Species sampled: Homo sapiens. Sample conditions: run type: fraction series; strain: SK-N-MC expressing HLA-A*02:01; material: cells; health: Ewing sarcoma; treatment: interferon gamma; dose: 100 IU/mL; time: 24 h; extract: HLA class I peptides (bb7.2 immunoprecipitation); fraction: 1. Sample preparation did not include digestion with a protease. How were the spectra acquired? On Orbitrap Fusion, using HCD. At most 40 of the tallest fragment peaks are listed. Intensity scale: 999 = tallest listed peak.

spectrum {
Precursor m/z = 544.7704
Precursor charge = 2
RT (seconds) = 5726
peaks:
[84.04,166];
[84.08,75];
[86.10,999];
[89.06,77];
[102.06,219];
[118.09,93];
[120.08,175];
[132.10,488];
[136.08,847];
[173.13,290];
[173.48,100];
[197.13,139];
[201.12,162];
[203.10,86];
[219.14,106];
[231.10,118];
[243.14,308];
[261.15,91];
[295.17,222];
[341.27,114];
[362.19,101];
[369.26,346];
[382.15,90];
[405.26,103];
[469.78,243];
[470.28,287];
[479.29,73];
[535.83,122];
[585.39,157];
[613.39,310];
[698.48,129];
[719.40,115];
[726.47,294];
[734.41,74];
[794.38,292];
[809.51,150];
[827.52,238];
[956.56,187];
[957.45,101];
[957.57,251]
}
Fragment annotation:
immonium E-H2O 84.04
immonium L/I 86.10
immonium E 102.06
y1 132.10
immonium Y 136.08
y2 295.17
b3 382.15
b7 794.38
b8 957.45
Interpretation: YM(ox)AAVLEYL, 80%; else YM(ox)AAVIEYL, 5%
Observed mass: 1087.526 Da